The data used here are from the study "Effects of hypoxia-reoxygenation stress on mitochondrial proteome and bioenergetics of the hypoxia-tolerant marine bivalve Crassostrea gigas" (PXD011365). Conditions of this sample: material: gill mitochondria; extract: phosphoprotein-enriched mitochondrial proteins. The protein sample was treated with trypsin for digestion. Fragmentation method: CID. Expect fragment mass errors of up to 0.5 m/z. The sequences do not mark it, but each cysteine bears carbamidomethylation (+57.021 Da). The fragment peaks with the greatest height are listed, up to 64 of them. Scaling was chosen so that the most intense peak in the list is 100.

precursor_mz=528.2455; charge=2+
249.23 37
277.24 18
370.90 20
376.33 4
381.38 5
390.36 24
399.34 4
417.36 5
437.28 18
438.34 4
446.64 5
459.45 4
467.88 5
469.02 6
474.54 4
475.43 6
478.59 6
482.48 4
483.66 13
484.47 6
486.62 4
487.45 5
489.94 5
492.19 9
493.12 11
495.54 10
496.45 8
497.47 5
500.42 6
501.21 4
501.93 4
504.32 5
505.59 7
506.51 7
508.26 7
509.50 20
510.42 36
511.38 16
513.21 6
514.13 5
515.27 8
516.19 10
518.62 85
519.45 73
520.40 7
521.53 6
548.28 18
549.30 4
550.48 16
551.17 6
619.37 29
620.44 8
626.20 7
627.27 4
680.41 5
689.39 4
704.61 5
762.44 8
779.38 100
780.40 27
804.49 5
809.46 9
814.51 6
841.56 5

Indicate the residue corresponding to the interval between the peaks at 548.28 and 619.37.
The match is alanine (A): gap 71.09, residue mass 71.04.

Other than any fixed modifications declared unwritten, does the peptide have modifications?
No modification to report.

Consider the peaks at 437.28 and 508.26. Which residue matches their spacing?
The gap comes to 70.98. The residue that fits is alanine (A), residue mass 71.04.

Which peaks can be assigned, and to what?
249.23 = a2, 277.24 = b2, 376.33 = y4, 390.36 = y8^2, 437.28 = b3, 438.34 = b3+i, 508.26 = b4, 548.28 = y6, 549.30 = y6+i, 619.37 = y7, 620.44 = y7+i, 680.41 = b6, 779.38 = y8, 780.40 = y8+i

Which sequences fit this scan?
YICAGDTAGK - firm, 98%

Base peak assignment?
It is y8 at m/z 779.38: the last 8 residues (CAGDTAGK), charge 1+.